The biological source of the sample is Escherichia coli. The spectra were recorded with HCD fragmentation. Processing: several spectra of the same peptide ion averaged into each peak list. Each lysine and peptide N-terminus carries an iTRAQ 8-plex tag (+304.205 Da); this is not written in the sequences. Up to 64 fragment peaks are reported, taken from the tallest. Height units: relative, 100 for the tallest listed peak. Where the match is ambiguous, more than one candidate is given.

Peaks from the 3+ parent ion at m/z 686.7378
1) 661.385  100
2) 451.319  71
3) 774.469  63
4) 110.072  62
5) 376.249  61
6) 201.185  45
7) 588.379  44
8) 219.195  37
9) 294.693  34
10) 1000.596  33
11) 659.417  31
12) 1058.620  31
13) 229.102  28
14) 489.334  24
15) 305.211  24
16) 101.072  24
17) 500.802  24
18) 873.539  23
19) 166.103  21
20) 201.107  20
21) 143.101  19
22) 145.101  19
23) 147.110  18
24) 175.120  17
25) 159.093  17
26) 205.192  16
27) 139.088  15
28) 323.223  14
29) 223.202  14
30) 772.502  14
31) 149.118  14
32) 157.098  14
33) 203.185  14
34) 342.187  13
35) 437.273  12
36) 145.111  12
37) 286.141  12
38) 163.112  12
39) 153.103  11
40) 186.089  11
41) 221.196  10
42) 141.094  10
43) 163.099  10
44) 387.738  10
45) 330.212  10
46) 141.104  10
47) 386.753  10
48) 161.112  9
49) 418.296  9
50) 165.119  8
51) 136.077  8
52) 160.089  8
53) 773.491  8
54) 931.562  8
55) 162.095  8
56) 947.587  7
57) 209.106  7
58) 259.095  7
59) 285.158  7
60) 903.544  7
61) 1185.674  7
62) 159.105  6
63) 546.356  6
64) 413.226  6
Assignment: AIGDIVGQPMLAHK
Conf.: 99%
Mods: only the fixed ones; Elemental formula: C78[13C]14H156N24[15N]2O24S; Source protein: Dihydrolipoyl dehydrogenase (lpdA, P0A9P0); Protein positions: 310-323; Species: Escherichia coli; Order taken from the database: G7-Q8
Interpreted peaks: 101.072 -> Imm-Q | 110.072 -> Imm-H | 157.098 -> VG internal | 186.089 -> GQ internal | 201.107 -> PM-28 internal | 209.106 -> AH internal | 229.102 -> PM internal | 285.158 -> VGQ internal | 286.141 -> IGD internal | 294.693 -> y2(2+) | 305.211 -> whole tag | 330.212 -> y3(2+) | 342.187 -> PML internal | 376.249 -> b1 | 386.753 -> y4(2+) | 413.226 -> PMLA internal | 451.319 -> y1 | 489.334 -> b2 | 500.802 -> y6(2+) | 546.356 -> b3 | 588.379 -> y2 | 659.417 -> y3 | 661.385 -> b4 | 772.502 -> y4 | 774.469 -> b5 | 873.539 -> b6 | 903.544 -> y5 | 1000.596 -> y6 | 1058.620 -> b8 | 1185.674 -> y8